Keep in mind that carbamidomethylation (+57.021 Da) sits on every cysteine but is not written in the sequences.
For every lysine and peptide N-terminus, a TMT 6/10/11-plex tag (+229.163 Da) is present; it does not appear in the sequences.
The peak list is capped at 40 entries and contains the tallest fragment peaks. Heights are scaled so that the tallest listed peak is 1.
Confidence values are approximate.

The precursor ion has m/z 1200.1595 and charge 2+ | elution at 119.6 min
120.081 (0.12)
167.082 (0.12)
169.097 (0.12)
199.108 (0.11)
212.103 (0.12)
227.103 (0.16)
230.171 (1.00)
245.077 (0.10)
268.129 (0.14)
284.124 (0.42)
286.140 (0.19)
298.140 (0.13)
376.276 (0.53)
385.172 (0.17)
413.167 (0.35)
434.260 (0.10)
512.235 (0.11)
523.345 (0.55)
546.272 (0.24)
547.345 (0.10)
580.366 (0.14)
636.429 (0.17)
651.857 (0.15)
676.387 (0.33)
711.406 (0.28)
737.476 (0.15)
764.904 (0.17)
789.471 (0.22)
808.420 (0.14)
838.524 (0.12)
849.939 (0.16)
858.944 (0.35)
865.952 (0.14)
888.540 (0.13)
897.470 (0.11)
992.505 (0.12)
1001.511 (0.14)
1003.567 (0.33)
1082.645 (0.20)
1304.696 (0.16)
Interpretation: FGLELVDVSDVVADMGFK, firm
Molecular formula: C104[13C]8H177N21[15N]2O32S | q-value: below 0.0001 | Source protein: Aspartate--tRNA(Asp/Asn) ligase (aspS, Q31NM6) | Position in protein: 296-313 | Precursor neutral mass: 2398.304 Da
Matched peaks: 120.08 is immonium F | 230.17 is cleaved tag | 286.14 is internal-VAD | 376.28 is y1 | 434.26 is b2 | 523.35 is y2 | 547.35 is b3 | 580.37 is y3 | 676.39 is b4 | 711.41 is y4 | 789.47 is b5 | 808.42 is y5-H2O | 888.54 is b6 | 897.47 is y6 | 1003.57 is b7 | 1304.70 is b10

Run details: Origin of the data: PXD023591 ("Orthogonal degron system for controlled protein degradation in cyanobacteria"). The analysed material came from Synechococcus elongatus PCC 7942 = FACHB-805. Protein cleavage by trypsin.